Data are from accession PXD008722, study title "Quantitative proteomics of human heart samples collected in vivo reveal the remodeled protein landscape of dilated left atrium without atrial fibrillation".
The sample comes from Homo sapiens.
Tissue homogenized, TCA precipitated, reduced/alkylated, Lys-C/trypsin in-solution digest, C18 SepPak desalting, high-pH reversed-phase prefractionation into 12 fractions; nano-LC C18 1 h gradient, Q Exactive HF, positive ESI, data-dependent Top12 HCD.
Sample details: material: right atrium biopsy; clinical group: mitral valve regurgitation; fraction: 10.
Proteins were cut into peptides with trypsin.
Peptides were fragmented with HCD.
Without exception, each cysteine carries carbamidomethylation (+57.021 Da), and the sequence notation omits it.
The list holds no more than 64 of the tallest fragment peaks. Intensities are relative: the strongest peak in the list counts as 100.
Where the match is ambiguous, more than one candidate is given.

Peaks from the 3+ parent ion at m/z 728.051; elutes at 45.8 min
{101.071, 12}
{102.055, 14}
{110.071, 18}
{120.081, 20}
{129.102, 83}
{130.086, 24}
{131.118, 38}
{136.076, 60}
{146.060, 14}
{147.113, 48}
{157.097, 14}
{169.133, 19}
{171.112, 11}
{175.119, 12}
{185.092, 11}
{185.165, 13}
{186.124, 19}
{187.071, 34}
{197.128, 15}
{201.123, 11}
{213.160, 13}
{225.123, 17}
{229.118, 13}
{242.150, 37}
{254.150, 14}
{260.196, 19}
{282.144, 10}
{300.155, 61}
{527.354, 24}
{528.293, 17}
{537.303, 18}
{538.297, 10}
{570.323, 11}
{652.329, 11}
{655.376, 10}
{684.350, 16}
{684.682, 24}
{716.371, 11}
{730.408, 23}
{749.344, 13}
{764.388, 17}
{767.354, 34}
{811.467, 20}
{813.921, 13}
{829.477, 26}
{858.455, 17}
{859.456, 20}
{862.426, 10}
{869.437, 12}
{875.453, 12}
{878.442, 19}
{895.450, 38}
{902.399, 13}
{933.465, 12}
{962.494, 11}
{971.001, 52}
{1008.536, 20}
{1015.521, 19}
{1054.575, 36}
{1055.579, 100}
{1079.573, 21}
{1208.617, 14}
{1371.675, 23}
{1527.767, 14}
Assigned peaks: y1 147.113, y2 260.196, y4 537.303, y5 652.329, y6 767.354, y7 895.450, y8 1008.536, y9 1079.573, y10 1208.617, y11 1371.675, y13 1527.767, y13^2 764.388, y14^2 813.921, y15^2 878.442, y17^2 971.001, b2 242.150, b6 655.376, b8 811.467, y1-H2O 129.102, y1-NH3 130.086, y6-H2O 749.344, y15-H2O^2 869.437, y17-NH3^2 962.494, b2-NH3 225.123, b3-NH3 282.144, b5-H2O 538.297, internal VG 157.097, internal GK 186.124, internal EV-CO 201.123, internal EV 229.118, imm(Q) 101.071, imm(E) 102.055, imm(Y) 136.076
Possible identities:
- LQGKEVGVYEALKDDSW(kyn)LK [very likely, 90%]
Modifications: oxidation to kynurenine on W17
Formula: C98H156N24O32
Share of listed intensity explained: 52%
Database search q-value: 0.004
Order taken from the database: L1-Q2, G3-K4, G7-V8, S16-W17